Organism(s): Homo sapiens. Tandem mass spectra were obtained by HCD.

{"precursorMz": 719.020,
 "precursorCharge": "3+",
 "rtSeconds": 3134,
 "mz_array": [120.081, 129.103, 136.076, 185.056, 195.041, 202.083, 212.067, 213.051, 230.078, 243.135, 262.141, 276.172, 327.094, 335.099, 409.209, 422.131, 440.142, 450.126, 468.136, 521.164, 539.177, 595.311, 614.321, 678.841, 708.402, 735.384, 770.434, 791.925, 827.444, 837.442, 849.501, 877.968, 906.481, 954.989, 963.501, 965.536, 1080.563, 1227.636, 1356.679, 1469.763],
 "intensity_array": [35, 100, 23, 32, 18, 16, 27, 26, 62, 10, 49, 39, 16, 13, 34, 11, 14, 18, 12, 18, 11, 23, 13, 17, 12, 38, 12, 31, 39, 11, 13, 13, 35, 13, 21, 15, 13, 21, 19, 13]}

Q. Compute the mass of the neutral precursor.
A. A neutral mass of 2154.038 Da follows from (m/z − 1.00728) × 3.

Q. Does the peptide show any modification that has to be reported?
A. None.

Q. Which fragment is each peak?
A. 262.141 is y(2) +KD, 409.209 is y(3) +F, 595.311 is y(5) +SV, 708.402 is y(6) +L, 837.442 is y(7) +E, 965.536 is y(8) +K, 1080.563 is y(9) +D, 1227.636 is y(10) +F, 614.321 is y(10)++, 1356.679 is y(11) +E, 678.841 is y(11)++, 1469.763 is y(12) +L, 735.384 is y(12)++, 791.925 is y(13)++ +L, 827.444 is y(14)++ +A, 877.968 is y(15)++ +T, 906.481 is y(16)++ +G, 963.501 is y(17)++ +N, 230.078 is b(2) +DN, 954.989 is y(17)-NH3++, 212.067 is b(2)-H2O, 213.051 is b(2)-NH3, 327.094 is b(3)-NH3, 202.083 is a(2), 243.135 is internal-LE, 276.172 is internal-FK, 120.081 is immonium F

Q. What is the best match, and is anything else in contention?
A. {"DNNGTALLEFDKELSVFKD": "90%"}

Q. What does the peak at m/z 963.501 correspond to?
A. m/z 963.501, ion y(17)++, the last 17 residues (NGTALLEFDKELSVFKD), charge 2+.